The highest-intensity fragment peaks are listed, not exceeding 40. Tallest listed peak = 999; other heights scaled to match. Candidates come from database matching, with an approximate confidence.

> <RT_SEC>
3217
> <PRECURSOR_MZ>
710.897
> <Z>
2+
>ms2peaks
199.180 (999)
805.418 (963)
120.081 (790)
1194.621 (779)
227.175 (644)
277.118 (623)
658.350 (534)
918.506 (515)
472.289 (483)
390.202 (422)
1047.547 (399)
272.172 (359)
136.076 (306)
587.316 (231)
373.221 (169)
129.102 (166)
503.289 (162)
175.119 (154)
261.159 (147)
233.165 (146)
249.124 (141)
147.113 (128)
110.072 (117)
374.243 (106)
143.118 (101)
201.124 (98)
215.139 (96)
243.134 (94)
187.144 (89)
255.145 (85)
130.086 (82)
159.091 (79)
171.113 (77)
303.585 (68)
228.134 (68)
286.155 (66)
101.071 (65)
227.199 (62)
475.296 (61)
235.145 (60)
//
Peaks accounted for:
y1 +R 175.119
y2 +P 272.172
y3 +T 373.221
y4 +V 472.289
y5 +D 587.316
y6 +A 658.350
y7 +F 805.418
y8 +L 918.506
y9 +E 1047.547
y10 +F 1194.621
b2 +II 227.175
b3 +F 374.243
b4 +E 503.289
y2-NH3 255.145
a2 199.180
a4 475.296
internal-VT 201.124
internal-EL-CO 215.139
internal-IF-CO 233.165
internal-EL 243.134
internal-FE-CO 249.124
internal-IF 261.159
internal-FE 277.118
internal-IFE 390.202
immonium F 120.081
Sequences that fit:
#1 IIFELFADVTPR (99%)
Calculated monoisotopic mass: 1419.7762 Da; Explained intensity: 86%; Bonds covered: 10 of 11; Protein match: Peptidyl-prolyl cis-trans isomerase (11444406, G7JPK2); Measured neutral mass: 1419.779 Da; Order taken from the database: none

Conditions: In terms of species, the sample is from Medicago x varia. Proteolysis was carried out with trypsin.